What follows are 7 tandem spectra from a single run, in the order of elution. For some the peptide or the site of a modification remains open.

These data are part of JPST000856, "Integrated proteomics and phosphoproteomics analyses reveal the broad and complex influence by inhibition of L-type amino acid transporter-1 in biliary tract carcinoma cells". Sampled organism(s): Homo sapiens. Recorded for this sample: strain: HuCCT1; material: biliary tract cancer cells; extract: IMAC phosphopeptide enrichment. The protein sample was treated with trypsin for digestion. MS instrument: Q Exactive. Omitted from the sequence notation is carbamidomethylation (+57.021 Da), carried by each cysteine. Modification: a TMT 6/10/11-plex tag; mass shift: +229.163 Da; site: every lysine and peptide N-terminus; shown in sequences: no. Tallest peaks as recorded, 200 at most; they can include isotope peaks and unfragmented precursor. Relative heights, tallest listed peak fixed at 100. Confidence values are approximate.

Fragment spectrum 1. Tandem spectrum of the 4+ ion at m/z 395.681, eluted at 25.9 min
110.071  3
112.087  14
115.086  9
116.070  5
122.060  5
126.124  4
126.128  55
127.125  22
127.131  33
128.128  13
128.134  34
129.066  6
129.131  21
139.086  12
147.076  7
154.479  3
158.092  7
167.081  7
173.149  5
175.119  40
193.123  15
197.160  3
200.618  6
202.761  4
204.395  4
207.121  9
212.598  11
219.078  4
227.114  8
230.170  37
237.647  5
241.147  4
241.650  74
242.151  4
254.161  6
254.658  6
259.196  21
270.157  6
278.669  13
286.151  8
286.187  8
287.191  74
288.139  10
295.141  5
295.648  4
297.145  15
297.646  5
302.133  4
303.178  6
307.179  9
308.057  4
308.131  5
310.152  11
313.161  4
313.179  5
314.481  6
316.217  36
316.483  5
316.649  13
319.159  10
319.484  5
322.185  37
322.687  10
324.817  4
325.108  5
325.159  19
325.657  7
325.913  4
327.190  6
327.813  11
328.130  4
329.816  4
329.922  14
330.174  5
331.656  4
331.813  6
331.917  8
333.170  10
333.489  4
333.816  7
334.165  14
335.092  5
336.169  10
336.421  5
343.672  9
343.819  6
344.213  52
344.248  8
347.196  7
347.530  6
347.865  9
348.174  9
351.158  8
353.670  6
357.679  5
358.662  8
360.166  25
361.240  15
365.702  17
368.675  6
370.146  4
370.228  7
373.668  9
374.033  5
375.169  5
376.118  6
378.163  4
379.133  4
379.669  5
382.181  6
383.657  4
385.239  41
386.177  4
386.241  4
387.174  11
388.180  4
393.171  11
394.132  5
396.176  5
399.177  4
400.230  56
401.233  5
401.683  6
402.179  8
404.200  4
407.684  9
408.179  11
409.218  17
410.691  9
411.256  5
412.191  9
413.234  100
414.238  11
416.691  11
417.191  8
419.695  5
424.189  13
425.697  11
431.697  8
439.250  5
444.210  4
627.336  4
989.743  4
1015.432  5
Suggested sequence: DSY(ph)SSSSRGAPR via the M+1 peak 35%; else DSYS(ph)SSSRGAPR via the M+1 peak 25%; else DS(ph)YSSSSRGAPR via the M+1 peak 15%
The fragments leave the site open.
Peak annotations for the leading candidate:
400.230  y4
126.128  reporter
175.119  y1
322.185  y6^2
230.170  cleaved tag
128.134  reporter
127.131  reporter
127.125  reporter
129.131  reporter
365.702  y7^2
409.218  y8^2
112.087  imm(R-NH3)
128.128  reporter
278.669  y5^2
322.687  y6^2 M+1
158.092  y1-NH3
200.618  y4^2
254.161  y2-H2O
270.157  y5-NH3^2
401.233  y4 M+1
313.179  y6-H2O^2
126.124  reporter

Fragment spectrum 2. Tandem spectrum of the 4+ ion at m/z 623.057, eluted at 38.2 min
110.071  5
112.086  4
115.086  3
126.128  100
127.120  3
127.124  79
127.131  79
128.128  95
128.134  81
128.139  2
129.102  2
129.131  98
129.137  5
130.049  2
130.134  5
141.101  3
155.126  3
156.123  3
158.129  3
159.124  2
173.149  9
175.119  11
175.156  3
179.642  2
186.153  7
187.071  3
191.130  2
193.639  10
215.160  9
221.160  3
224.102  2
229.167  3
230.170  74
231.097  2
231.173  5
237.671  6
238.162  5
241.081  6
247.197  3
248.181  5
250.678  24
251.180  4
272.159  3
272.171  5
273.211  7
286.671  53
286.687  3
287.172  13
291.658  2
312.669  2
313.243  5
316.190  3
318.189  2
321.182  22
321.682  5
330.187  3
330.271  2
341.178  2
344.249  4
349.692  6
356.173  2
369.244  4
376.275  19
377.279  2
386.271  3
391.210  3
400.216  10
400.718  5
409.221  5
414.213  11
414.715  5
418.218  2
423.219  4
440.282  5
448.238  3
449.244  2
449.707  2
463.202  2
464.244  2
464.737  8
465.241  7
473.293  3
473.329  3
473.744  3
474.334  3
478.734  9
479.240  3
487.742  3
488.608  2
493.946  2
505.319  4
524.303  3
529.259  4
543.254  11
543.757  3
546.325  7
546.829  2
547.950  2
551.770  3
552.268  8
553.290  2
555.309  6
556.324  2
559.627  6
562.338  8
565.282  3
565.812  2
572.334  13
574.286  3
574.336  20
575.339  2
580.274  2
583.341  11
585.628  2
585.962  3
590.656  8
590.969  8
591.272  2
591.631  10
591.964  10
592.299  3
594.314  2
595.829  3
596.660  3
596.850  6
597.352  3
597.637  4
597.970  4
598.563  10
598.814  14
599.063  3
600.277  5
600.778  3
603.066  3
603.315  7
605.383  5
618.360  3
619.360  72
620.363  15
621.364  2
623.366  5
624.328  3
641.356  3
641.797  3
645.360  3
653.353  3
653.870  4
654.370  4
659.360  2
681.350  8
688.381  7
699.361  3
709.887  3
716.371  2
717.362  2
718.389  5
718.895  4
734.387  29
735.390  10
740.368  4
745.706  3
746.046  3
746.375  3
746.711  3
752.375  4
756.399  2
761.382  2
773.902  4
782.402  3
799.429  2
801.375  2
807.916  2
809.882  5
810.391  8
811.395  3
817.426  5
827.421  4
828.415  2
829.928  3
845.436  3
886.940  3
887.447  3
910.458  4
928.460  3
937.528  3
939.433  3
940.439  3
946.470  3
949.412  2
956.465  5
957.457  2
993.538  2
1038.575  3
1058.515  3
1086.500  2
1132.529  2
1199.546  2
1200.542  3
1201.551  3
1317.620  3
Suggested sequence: RADS(ph)GEEENTKNGGEK via the M+1 peak 90%; else RADSGEEENT(ph)KN(deam)GGEK 5%
PTMs: phosphorylation on S4 | Theoretical neutral mass: 2487.2211 Da
Peak annotations for the leading candidate:
126.128  reporter
129.131  reporter
128.128  reporter
128.134  reporter
127.131  reporter
127.124  reporter
230.170  cleaved tag
619.360  y4
286.671  b3^2
321.182  b4-H3PO4^2
376.275  y1
620.363  y4 M+1
572.334  b3
287.172  b3^2 M+1
414.213  b6-H3PO4^2
543.254  b8-H3PO4^2
193.639  b1^2
478.734  b7-H3PO4^2
562.338  y3
555.309  b3-NH3
349.692  b5-H3PO4^2
440.282  b2-NH3
130.134  reporter
231.173  cleaved tag M+1
600.277  b9-H3PO4^2
956.465  b7-H3PO4
414.715  b6-H3PO4^2 M+1
321.682  b4-H3PO4^2 M+1
129.137  reporter
827.421  b6-H3PO4
773.902  y10-NH3^2
505.319  y2
112.086  imm(R-NH3)
386.271  b1
543.757  b8-H3PO4^2 M+1
479.240  b7-H3PO4^2 M+1
600.778  b9-H3PO4^2 M+1
641.356  b4-H3PO4
1201.551  b9-H3PO4 M+2
127.120  reporter
1200.542  b9-H3PO4 M+1
621.364  y4 M+2
463.202  b6^2
1199.546  b9-H3PO4
716.371  y5-NH3
377.279  y1 M+1
128.139  reporter

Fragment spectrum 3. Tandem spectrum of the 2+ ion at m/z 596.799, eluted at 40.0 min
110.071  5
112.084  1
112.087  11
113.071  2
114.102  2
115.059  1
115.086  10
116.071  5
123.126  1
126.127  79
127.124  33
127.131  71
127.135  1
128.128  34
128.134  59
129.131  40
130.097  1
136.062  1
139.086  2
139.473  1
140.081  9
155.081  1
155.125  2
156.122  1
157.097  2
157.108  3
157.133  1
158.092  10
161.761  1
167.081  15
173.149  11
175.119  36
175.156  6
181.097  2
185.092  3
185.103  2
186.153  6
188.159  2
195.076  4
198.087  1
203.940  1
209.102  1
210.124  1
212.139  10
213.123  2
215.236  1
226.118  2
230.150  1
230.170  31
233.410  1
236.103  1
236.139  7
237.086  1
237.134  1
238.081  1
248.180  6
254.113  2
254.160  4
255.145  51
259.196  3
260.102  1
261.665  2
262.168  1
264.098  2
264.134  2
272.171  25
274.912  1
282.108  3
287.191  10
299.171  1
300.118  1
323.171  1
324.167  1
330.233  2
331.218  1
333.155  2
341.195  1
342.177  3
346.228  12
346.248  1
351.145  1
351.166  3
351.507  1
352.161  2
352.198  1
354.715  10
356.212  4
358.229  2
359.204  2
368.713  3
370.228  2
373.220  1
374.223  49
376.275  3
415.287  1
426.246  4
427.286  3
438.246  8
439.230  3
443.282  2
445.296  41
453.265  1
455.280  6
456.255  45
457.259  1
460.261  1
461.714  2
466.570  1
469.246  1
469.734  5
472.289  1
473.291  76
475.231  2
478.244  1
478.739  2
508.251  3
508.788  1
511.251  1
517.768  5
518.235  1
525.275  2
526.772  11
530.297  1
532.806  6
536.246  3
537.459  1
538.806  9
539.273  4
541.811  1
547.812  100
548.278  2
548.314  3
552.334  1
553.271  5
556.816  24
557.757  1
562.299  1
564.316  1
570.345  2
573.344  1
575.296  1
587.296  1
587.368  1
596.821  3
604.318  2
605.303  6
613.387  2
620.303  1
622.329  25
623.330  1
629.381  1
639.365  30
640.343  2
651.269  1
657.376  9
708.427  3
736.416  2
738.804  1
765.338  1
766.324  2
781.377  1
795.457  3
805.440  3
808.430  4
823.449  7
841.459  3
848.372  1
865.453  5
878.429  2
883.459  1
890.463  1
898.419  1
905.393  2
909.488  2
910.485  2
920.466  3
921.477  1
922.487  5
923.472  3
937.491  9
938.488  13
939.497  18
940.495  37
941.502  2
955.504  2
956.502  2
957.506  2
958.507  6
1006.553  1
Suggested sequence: GSVPS(ph)PSPR 99%
PTMs: phosphorylation on S5 | Theoretical neutral mass: 1191.5852 Da
Peak annotations:
547.812  prec-H3PO4^2
126.127  reporter
473.291  b3
127.131  reporter
128.134  reporter
255.145  y2-NH3
374.223  b2
456.255  y4
445.296  a3
129.131  reporter
175.119  y1
128.128  reporter
127.124  reporter
230.170  cleaved tag
639.365  b5-H3PO4
622.329  y6-H3PO4
272.171  y2
167.081  internal PS-H2O
346.228  a2
112.087  imm(R-NH3)
158.092  y1-NH3
287.191  b1
438.246  y4-H2O
823.449  b7-H3PO4
455.280  b3-H2O
356.212  b2-H2O
808.430  y8-H3PO4
254.160  y2-H2O
157.108  y1-H2O
259.196  a1
342.177  y3-NH3
548.314  prec-H3PO4^2 M+1
439.230  y4-NH3
185.092  internal PS
570.345  b4
736.416  b6-H3PO4
157.097  internal PS-CO
359.204  y3
525.275  y5-H3PO4
341.195  y3-H2O
623.330  y6-H3PO4 M+1
457.259  y4 M+1
552.334  b4-H2O
127.135  reporter

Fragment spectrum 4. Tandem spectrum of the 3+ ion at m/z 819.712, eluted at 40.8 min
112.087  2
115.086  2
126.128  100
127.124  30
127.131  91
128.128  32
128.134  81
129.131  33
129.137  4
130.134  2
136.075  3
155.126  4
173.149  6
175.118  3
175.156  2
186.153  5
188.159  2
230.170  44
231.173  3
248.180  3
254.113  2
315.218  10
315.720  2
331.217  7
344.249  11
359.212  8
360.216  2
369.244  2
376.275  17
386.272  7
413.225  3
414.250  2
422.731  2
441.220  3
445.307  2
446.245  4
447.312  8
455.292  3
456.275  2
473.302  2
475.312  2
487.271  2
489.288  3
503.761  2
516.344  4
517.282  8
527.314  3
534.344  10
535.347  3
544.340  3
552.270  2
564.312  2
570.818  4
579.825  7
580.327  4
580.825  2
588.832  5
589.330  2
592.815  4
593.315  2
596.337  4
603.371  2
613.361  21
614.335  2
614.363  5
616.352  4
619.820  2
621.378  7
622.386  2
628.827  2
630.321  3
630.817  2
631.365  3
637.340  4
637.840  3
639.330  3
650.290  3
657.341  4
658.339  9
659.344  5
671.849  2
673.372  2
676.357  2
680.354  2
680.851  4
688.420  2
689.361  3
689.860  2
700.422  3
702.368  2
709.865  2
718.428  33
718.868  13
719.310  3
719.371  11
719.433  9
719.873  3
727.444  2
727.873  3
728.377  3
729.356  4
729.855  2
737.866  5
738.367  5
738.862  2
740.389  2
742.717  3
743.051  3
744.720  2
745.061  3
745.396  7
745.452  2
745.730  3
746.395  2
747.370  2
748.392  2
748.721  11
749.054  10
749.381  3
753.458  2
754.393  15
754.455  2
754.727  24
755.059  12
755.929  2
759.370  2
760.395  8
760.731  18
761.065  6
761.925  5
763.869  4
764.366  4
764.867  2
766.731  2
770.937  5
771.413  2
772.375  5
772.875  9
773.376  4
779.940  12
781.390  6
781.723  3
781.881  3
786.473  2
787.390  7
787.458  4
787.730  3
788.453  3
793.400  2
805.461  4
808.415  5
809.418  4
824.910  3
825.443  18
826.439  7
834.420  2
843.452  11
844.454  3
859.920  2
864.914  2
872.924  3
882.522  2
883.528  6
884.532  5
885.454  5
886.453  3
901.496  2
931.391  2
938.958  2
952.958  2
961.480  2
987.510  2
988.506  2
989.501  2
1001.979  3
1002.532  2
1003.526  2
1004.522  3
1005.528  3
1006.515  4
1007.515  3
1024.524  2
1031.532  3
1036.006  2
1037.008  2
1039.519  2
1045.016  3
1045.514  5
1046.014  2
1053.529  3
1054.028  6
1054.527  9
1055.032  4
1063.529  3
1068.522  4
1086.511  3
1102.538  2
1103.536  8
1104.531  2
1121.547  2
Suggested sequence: RSASPDYN(deam)RT(ph)NS(ph)PSSAK 80%; else RSASPDYNRT(ph)N(deam)S(ph)PSSAK 5%
Peak annotations for the leading candidate:
126.128  reporter
127.131  reporter
128.134  reporter
230.170  cleaved tag
129.131  reporter
718.428  y5
128.128  reporter
127.124  reporter
613.361  b4-H2O
825.443  b6-H2O
376.275  y1
843.452  b6
534.344  y3
447.312  y2
1103.536  b8-H2O
826.439  b6-H2O M+1
386.272  b1
621.378  y4
737.866  b11-H3PO4^2
738.367  b11-H3PO4^2 M+1
614.363  b4-H2O M+1
1006.515  b7
129.137  reporter
516.344  a3
231.173  cleaved tag M+1
844.454  b6 M+1
544.340  b3
527.314  b3-NH3
413.225  b6-H2O^2
639.330  b9^2
1007.515  b7 M+1
455.292  b2-H2O
700.422  y5-H2O
630.321  b9-H2O^2
535.347  y3 M+1
136.075  imm(Y)
1104.531  b8-H2O M+1
1121.547  b8
112.087  imm(R-NH3)
901.496  y7-H3PO4
989.501  b7-H2O M+1
456.275  b2-NH3
552.270  b8-H2O^2
130.134  reporter
622.386  y4 M+1
445.307  a2
988.506  b7-H2O
503.761  b7^2
473.302  b2
603.371  y4-H2O
738.862  b11-H3PO4^2 M+2

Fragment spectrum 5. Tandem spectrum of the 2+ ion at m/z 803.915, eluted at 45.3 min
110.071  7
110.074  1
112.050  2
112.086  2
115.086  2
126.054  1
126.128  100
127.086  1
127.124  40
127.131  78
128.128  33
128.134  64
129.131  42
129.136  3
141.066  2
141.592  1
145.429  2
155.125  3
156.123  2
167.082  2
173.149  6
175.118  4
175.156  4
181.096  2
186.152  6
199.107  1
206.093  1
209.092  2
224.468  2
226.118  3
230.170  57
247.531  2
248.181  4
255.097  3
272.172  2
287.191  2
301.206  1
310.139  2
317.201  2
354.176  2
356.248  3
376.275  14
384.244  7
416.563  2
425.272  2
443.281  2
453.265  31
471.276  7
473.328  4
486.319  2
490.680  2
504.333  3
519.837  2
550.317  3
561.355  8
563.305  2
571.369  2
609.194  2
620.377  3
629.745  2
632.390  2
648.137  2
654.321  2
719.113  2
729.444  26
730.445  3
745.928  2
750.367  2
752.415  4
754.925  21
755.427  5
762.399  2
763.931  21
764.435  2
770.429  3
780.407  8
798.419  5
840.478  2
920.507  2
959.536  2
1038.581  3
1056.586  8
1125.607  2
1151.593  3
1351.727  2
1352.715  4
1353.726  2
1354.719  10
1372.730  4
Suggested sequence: PGS(ph)PTEPAGQK 99%
PTMs: phosphorylation on S3 | Theoretical neutral mass: 1605.8169 Da | Peptide ends: one end was not made by the enzyme
Peak annotations:
126.128  reporter
127.131  reporter
128.134  reporter
230.170  cleaved tag
129.131  reporter
127.124  reporter
128.128  reporter
453.265  b3-H3PO4
729.444  y5
754.925  prec-H3PO4^2
376.275  y1
780.407  b6-H3PO4
1056.586  y8
561.355  y3
384.244  b2
755.427  prec-H3PO4^2 M+1
550.317  b4-H3PO4
226.118  internal PAG
356.248  a2
730.445  y5 M+1
129.136  reporter
1038.581  y8-H2O
504.333  y2
563.305  y9-H3PO4^2
840.478  y6-H2O
959.536  y7
632.390  y4
1125.607  y9-H3PO4
354.176  internal PAGQ
486.319  y2-H2O

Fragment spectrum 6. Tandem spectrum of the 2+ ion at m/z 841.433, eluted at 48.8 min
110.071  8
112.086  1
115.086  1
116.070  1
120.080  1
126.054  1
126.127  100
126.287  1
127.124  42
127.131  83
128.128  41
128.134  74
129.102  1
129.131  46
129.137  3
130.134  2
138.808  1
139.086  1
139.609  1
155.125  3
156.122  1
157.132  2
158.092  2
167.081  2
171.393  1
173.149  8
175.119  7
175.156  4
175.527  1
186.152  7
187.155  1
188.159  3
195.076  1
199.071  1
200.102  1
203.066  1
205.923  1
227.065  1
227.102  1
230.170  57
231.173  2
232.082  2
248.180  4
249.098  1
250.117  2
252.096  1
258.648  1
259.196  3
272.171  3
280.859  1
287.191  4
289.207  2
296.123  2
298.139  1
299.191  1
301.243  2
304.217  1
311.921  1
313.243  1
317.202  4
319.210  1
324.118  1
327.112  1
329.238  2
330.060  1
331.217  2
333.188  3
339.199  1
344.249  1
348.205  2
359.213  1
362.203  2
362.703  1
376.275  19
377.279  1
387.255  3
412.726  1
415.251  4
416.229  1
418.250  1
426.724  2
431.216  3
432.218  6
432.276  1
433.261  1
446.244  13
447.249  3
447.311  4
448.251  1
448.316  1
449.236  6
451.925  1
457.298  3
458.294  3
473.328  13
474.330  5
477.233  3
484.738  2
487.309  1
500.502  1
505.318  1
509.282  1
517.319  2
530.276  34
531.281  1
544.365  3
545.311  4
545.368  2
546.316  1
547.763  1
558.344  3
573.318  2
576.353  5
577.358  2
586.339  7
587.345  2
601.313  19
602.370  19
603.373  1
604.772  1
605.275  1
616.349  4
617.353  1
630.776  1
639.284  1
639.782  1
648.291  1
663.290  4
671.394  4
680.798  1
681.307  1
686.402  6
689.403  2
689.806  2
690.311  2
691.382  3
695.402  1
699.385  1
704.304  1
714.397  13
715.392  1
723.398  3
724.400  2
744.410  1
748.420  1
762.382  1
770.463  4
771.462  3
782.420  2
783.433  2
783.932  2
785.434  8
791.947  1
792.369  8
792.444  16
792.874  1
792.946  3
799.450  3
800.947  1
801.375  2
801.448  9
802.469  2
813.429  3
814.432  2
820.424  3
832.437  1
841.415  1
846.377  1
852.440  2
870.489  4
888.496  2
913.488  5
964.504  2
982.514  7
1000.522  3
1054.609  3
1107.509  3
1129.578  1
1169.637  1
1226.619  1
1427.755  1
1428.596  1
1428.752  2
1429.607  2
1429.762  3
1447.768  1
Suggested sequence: GQDAIAQS(ph)PEK 99%
PTMs: phosphorylation on S8 | Theoretical neutral mass: 1680.8490 Da | Peptide ends: one end was not made by the enzyme
Peak annotations:
126.127  reporter
127.131  reporter
128.134  reporter
230.170  cleaved tag
129.131  reporter
127.124  reporter
128.128  reporter
530.276  b3
376.275  y1
601.313  b4
602.370  y3
792.444  prec-H3PO4^2
714.397  b5
785.434  b6
982.514  b8-H3PO4
686.402  a5
913.488  b7
870.489  y6-H3PO4
671.394  y4-H3PO4
287.191  b1
415.251  b2
129.137  reporter
387.255  a2
792.946  prec-H3PO4^2 M+1
259.196  a1
799.450  y5-H3PO4
1054.609  y8-H3PO4
130.134  reporter
231.173  cleaved tag M+1
573.318  a4
484.738  y6^2
531.281  b3 M+1
1169.637  y9-H3PO4
505.318  y2
603.373  y3 M+1
487.309  y2-H2O
377.279  y1 M+1

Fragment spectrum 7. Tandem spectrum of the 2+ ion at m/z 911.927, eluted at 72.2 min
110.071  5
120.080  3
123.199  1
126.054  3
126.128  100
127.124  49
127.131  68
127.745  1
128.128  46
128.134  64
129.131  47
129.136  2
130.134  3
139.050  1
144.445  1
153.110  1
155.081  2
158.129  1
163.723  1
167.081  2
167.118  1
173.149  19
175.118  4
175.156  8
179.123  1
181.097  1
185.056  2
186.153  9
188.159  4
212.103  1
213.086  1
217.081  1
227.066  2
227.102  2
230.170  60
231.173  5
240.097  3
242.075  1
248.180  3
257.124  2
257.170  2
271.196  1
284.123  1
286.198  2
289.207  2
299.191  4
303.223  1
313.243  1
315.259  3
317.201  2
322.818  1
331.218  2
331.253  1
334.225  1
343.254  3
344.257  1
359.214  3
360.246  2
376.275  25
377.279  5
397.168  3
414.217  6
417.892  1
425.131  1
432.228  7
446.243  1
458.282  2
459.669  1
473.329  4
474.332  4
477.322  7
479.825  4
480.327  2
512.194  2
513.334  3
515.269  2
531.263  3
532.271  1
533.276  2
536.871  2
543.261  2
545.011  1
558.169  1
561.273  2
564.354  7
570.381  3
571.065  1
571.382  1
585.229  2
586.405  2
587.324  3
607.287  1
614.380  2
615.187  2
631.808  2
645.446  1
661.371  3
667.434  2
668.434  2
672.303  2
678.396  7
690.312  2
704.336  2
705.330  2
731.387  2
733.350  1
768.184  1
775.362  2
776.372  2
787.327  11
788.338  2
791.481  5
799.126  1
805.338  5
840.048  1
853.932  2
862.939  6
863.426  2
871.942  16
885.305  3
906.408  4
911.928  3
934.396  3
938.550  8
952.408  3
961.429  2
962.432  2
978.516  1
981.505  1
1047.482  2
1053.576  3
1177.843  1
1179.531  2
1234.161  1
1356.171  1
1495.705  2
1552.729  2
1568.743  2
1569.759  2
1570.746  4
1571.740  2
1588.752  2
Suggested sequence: S(ph)DEEDFLNSTK 99%
PTMs: phosphorylation on S1 | Theoretical neutral mass: 1821.8439 Da | Peptide ends: one end was not made by the enzyme
Peak annotations:
126.128  reporter
127.131  reporter
128.134  reporter
230.170  cleaved tag
127.124  reporter
129.131  reporter
128.128  reporter
376.275  y1
787.327  b5-H3PO4
938.550  y6
564.354  y3
477.322  y2
678.396  y4
862.939  prec-H3PO4^2
414.217  b2-H3PO4
791.481  y5
377.279  y1 M+1
231.173  cleaved tag M+1
130.134  reporter
934.396  b6-H3PO4
120.080  imm(F)
661.371  y4-NH3
397.168  b1
1053.576  y7
885.305  b5
911.928  prec^2
672.303  b4-H3PO4
543.261  b3-H3PO4
1047.482  b7-H3PO4
129.136  reporter
512.194  b2
705.330  y10-NH3^2